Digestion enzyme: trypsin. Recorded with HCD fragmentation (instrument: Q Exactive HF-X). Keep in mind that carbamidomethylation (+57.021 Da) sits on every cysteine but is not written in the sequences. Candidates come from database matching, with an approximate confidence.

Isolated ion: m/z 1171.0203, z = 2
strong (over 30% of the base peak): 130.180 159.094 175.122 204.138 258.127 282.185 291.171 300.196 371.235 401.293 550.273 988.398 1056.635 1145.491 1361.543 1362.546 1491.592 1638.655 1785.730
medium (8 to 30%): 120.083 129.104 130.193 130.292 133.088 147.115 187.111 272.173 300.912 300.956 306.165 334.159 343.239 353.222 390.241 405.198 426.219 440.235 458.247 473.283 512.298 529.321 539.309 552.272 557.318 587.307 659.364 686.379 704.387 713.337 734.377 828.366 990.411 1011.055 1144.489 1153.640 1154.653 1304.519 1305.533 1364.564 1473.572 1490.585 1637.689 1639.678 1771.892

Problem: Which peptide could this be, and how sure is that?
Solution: VSIAWFFEGCGVCDYCVSGK
Probability: 0.90

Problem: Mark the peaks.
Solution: {"Imm-F": 120.083, "y1-H2O": 129.104, "y1": 147.115, "Imm-W": 159.094, "b2": 187.111, "y2": 204.138, "b3-H2O": 282.185, "y3": 291.171, "b3": 300.196, "a4": 343.239, "b4-H2O": 353.222, "b4": 371.235, "y4": 390.241, "AWF internal": 405.198, "SIAW internal": 458.247, "a5": 529.321, "b5-H2O": 539.309, "y5": 550.273, "AWFF internal": 552.272, "b5": 557.318, "b6-H2O": 686.379, "b6": 704.387, "y6": 713.337, "y7": 828.366, "y8": 988.398, "y10": 1144.489, "y10 M+1": 1145.491, "y11": 1304.519, "y11 M+1": 1305.533, "y12": 1361.543, "y12 M+1": 1362.546, "y13-NH3": 1473.572, "y13": 1490.585, "y14": 1637.689}

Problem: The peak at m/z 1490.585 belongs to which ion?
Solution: The peak at m/z 1490.585 comes from y13, that is, the last 13 residues (EGCGVCDYCVSGK), charge 1+.

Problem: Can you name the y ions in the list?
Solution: y1, y2, y3, y4, y5, y6, y7, y8, y10, y11, y12, y13 and y14.

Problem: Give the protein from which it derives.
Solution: Alcohol dehydrogenase (adhP, A0A2X0PXZ1, Brochothrix thermosphacta), residues 82 to 101 (other genes whose proteins hold it: 1).

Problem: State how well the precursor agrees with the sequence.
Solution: The m/z should be 1171.0079 in theory, so the error is +10.5 ppm.